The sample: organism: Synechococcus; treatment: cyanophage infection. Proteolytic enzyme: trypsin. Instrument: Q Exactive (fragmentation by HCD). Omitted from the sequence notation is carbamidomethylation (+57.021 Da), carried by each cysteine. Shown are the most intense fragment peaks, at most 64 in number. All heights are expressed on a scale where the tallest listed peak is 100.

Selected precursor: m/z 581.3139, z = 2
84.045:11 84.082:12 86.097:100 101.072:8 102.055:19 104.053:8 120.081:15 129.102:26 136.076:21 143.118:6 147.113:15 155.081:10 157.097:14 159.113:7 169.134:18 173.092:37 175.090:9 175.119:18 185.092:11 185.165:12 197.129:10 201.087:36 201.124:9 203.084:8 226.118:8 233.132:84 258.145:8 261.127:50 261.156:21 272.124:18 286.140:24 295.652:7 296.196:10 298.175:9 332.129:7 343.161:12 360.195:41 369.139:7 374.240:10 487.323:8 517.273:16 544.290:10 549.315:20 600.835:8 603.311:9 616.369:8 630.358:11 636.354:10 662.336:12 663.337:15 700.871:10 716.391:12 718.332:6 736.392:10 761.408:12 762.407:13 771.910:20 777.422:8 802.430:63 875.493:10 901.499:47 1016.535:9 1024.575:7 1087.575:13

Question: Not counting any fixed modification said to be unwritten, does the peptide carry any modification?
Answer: Yes, namely oxidation on M1.

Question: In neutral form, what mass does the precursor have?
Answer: Subtract 1.00728 from the m/z and multiply the result by 2: 1160.613 Da.

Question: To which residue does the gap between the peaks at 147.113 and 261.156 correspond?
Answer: The gap is 114.043, which matches asparagine (N), residue mass 114.043.

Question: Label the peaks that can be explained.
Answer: y1 147.113; y2 261.156; y3 374.240; y4 487.323; y5 616.369; y7 802.430; y8 901.499; b2 261.127; b3 360.195; y1-H2O 129.102; b2-CH4SO 197.129; b3-CH4SO 296.196; a2 233.132; p-CH4SO 2+ 549.315; int. VG 157.097; int. VGE 286.140; E-H2O immonium 84.045; K-NH3 immonium 84.082; L/I immonium 86.097; E immonium 102.055; M immonium 104.053

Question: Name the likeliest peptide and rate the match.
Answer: M(ox)LVGEELLNK (firm)